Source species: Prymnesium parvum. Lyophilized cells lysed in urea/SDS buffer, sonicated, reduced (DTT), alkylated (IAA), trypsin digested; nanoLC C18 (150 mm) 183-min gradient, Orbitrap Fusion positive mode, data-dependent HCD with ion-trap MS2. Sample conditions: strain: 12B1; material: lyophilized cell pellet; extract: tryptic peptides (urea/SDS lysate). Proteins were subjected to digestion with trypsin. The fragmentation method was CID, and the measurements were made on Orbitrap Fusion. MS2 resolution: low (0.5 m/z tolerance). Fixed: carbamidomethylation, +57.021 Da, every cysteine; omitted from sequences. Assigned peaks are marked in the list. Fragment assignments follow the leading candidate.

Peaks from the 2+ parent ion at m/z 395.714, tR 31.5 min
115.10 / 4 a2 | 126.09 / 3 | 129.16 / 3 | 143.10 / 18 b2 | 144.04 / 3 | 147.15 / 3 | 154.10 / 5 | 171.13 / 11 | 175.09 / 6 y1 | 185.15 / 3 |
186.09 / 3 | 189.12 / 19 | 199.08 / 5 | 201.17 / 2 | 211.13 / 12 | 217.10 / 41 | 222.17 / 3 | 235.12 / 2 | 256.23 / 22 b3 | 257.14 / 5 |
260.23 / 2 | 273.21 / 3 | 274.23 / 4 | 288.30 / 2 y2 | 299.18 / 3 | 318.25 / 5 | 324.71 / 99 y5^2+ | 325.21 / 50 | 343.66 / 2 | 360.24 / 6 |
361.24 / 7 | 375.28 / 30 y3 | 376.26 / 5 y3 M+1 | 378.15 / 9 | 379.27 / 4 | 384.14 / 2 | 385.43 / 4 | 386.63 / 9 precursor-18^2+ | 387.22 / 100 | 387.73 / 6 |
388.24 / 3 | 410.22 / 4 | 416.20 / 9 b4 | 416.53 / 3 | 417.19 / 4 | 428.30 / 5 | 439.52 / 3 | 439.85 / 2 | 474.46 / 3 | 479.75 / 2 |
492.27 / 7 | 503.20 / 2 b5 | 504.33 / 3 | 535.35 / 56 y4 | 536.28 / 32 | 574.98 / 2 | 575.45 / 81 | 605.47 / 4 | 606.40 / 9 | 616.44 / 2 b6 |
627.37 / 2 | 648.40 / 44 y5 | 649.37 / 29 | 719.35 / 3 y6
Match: AALCSIR
How sure: high, 99%
Matched intensity: 37% | Bond coverage: 6 of 6 | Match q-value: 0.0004 | Protein match: AP-1 complex subunit gamma (AB1Y20_000295, A0AB34K4Y2)